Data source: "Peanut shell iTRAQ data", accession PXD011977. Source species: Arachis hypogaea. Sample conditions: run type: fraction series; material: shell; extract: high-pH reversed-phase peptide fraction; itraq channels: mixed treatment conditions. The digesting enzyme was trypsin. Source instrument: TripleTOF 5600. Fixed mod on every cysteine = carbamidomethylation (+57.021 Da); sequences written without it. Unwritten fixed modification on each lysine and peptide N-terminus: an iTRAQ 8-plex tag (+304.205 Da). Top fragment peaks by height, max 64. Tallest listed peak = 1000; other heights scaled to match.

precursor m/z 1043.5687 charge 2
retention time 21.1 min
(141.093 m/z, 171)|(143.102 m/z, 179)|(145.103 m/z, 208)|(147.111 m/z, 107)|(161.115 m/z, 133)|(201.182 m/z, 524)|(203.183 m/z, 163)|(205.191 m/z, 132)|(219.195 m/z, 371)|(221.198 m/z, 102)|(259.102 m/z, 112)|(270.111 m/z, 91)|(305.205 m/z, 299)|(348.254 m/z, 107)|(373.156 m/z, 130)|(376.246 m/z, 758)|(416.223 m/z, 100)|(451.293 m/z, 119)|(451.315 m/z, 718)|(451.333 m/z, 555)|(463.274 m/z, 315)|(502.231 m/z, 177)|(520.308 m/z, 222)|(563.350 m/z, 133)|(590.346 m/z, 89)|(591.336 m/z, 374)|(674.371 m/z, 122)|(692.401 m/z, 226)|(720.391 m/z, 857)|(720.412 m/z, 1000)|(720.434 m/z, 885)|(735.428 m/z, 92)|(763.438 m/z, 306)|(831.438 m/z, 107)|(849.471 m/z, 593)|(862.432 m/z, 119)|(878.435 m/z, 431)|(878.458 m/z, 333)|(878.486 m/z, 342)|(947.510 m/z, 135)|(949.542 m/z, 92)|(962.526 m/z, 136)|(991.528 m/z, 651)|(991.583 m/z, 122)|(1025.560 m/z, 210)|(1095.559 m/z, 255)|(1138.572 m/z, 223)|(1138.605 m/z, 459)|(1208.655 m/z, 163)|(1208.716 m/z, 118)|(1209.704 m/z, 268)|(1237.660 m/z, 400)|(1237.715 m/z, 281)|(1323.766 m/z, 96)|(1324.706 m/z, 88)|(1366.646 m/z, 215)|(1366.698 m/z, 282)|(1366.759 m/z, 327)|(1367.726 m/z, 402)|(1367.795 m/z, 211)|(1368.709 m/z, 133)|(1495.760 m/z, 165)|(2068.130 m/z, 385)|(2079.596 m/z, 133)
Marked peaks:
451.315: y_1 +K
720.412: y_4 +PGD
849.471: y_5 +E
1208.655: y_8 +LFV
1495.760: y_11 +TAD
376.246: b_1 +A
463.274: b_2 +S
520.308: b_3 +G
591.336: b_4 +A
692.401: b_5 +T
763.438: b_6 +A
878.458: b_7 +D
991.528: b_8 +L
1138.605: b_9 +F
1237.660: b_10 +V
1366.698: b_11 +E
831.438: y_5-H2O
674.371: b_5-H2O
348.254: a_1
735.428: a_6
Candidate peptides:
* ASGATADLFVEPGDK	0.99
PTMs: only the fixed ones
Calculated mass: 2085.1204 Da
Error: +1.2 ppm
Explained intensity: 42%
Cleavages seen: 12 of 14
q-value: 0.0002